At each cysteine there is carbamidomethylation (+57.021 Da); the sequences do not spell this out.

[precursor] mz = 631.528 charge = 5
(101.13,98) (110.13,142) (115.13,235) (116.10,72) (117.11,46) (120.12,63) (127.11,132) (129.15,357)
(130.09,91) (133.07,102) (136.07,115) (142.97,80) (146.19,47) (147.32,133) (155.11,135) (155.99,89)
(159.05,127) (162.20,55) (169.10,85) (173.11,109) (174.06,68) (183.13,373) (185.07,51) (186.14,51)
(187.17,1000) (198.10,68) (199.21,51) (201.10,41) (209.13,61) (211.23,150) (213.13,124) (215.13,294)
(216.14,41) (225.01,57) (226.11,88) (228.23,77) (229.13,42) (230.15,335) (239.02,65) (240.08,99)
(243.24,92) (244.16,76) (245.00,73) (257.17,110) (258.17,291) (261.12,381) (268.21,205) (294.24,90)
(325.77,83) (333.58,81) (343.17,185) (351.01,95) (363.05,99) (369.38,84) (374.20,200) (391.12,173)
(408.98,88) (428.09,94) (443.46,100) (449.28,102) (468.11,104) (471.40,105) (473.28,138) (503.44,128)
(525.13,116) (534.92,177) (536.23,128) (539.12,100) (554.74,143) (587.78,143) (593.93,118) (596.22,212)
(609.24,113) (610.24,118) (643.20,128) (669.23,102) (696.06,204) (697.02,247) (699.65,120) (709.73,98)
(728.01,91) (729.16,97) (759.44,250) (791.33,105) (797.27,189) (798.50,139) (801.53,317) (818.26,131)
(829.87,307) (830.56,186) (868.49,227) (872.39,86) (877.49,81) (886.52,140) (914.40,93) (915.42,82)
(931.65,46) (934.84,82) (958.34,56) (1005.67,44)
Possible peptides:
#1 TIQQDSNKLPCPLGPLTVWHEEHVLNK (confidence 0.99)
Mods: only the fixed ones
Formula: C140H221N39O42S
Calculated mass: 3152.6077 Da
Intensity explained: 29%
Bond coverage: 10 of 26
Order taken from the database: T1-I2, Q4-P12, P15-H20, N26-K27
Identified fragments: a2 187.17, y2 261.12, y1-H2O 129.15, y13^2 801.53, y14^2 829.87, b2 215.13, y7 868.49, y3 374.20, b3 343.17, immonium H 110.13, y15^2 886.52, y4 473.28, immonium W 159.05, y5 610.24

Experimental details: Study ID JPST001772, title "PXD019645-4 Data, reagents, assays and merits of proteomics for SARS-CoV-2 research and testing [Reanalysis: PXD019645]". Cell lysates digested, fractionated, analysed by LC-MS/MS on an Orbitrap Fusion Lumos. Proteins were digested with trypsin. Instrument: Orbitrap Fusion Lumos. Fragment masses are of low resolution, good to about 0.5 m/z.